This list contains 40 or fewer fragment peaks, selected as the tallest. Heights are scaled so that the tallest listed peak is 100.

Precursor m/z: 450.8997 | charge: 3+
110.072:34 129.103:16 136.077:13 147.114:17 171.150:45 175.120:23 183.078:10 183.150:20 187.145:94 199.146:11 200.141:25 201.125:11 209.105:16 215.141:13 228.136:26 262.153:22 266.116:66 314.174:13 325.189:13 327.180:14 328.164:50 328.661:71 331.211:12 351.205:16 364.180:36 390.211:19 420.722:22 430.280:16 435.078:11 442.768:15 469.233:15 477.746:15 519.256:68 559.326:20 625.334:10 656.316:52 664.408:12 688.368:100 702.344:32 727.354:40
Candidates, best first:
  EGPLNLAHQ[Deamidated]QSR 0.95
Modified residues: deamidation on Q9
Precursor error: +6.3 ppm
Bonds covered: 8 of 11
Protein match: Nuclear receptor-binding factor 2 (NRBF2, Q96F24)
Protein's organism: Homo sapiens
Residues the ladder does not order: E1-L4
Identified fragments:
- 175.12: y1
- 262.15: y2
- 390.21: y3
- 519.26: y4
- 656.32: y5
- 328.66: y5(2+)
- 727.35: y6
- 364.18: y6(2+)
- 420.72: y7(2+)
- 477.75: y8(2+)
- 469.23: y8-NH3(2+)
- 266.12: b3-H2O
- 200.14: internal LN-CO
- 209.11: internal AH
- 228.14: internal LN
- 325.19: internal PLN
- 110.07: imm H

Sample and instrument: The biological source of the sample is Homo sapiens. The fragments were produced by HCD.